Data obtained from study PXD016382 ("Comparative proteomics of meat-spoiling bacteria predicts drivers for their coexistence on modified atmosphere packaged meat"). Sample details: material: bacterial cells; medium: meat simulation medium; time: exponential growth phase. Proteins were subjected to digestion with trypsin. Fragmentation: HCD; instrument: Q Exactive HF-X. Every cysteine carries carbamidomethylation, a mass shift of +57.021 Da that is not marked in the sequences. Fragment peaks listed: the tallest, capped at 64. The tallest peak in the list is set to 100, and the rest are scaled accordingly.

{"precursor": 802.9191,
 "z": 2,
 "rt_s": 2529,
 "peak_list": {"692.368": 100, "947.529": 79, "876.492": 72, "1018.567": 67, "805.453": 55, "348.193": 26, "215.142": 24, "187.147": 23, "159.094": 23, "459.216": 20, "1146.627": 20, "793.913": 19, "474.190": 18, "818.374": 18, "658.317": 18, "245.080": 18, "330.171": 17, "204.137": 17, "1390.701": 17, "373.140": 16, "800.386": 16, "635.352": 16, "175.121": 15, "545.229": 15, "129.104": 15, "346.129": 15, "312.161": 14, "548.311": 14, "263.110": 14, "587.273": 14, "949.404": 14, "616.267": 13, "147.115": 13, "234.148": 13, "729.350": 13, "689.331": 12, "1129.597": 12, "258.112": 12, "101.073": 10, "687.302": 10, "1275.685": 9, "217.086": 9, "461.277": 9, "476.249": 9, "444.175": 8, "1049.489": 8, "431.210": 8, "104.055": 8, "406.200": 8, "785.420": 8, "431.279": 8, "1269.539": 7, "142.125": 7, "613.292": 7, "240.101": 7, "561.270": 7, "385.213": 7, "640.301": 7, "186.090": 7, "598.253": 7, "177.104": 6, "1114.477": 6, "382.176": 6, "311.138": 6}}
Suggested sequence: ITDEQAAALGSSLNSK
Estimated probability: 99%
Bonds covered: 13 of 15; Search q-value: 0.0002; Protein: Coproporphyrin III ferrochelatase (hemH, A0A2X0R689); Location: 57-72; Precursor neutral mass: 1603.824 Da
Annotation:
ion	m/z
immonium Q	101.073
y1-H2O	129.104
y1	147.115
a2	187.147
b2	215.142
int. TD	217.086
y2	234.148
int. EQ-H2O	240.101
int. DE	245.080
int. EQ	258.112
b3-H2O	312.161
b3	330.171
int. TDE	346.129
y3	348.193
int. DEQ	373.140
int. DEQA	444.175
b4	459.216
y4	461.277
int. TDEQ	474.190
y5	548.311
b5	587.273
b6-H2O	640.301
b6	658.317
y7	692.368
b7	729.350
parent-H2O(2+)	793.913
b8	800.386
y8	805.453
y9	876.492
y10	947.529
y11	1018.567
y12-NH3	1129.597
y12	1146.627
y14	1390.701